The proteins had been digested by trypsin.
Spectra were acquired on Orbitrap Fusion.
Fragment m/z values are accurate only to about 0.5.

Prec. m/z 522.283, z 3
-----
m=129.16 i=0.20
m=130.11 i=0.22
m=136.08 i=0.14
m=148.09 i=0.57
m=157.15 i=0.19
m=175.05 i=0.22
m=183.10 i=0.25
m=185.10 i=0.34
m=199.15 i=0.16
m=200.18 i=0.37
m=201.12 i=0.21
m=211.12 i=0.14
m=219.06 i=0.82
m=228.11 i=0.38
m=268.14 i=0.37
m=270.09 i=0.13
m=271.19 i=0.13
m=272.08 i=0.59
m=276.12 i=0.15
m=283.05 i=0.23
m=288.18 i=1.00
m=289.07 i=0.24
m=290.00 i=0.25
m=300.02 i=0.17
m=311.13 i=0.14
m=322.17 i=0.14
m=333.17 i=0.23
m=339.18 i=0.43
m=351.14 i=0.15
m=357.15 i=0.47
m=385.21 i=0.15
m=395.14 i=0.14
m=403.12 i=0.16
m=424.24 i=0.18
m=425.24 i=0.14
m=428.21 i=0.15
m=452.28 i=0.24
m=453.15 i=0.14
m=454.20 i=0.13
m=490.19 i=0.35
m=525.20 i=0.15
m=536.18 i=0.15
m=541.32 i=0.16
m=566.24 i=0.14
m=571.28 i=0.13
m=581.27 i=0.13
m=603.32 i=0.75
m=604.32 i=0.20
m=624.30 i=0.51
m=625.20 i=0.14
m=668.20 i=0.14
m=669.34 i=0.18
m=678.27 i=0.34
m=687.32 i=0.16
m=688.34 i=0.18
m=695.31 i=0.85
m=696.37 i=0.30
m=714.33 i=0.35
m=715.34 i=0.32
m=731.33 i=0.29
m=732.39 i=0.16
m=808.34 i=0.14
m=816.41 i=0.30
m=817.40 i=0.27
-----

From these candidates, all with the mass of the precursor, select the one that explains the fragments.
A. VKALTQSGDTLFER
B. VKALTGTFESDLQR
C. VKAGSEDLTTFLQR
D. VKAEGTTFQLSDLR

Best fit: D
Match counts for b and y ions: 5 for A, 3 for B, 5 for C and 10 for D.

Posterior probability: 0.99
Peak annotations:
- 288.18: y2
- 603.32: y5
- 228.11: b2
- 200.18: a2
- 490.19: y4
- 731.33: y6
- 175.05: y1
- 604.32: y5 isotope
- 669.34: y12++ or b7-H2O
- 403.12: y3
- 732.39: y6 isotope
- 687.32: b7
- 385.21: y3-H2O
- 428.21: b4
- 211.12: b2-NH3